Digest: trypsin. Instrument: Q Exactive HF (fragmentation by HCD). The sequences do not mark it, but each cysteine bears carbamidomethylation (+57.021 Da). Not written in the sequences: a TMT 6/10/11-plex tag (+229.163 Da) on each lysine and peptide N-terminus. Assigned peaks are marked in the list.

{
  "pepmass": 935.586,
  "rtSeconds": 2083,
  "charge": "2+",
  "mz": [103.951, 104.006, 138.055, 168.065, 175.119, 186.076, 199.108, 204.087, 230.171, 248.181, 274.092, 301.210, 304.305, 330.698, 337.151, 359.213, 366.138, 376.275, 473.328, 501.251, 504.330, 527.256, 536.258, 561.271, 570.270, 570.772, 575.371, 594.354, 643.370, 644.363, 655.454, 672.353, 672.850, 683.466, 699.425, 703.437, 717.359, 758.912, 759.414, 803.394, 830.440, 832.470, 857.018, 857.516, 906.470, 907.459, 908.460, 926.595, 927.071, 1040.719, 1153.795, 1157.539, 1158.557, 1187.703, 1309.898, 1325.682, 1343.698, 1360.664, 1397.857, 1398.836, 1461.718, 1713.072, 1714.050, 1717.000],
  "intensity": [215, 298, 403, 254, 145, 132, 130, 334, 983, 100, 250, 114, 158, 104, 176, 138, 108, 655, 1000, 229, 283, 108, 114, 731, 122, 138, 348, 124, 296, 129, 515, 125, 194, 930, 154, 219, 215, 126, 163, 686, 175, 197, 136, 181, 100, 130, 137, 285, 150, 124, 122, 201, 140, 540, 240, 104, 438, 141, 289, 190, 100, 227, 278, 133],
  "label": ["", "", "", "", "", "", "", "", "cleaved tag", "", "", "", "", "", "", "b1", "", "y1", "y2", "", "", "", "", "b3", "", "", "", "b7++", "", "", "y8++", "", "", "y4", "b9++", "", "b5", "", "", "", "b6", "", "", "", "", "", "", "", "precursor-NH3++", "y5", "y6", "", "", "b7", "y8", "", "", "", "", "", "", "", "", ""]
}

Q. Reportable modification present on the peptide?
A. No.

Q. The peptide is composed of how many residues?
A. The peptide has 11 residues.

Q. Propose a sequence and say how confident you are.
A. ESDGVLKPLPK
P(correct): 99%

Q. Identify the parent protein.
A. Alanine--tRNA ligase, cytoplasmic (Aars1, P50475), residues 225 to 235.

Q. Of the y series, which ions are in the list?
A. y1, y2, y4, y5, y6 and y8.

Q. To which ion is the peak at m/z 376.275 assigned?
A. The m/z 376.275 peak is y1, meaning the last residue (K), charge 1+.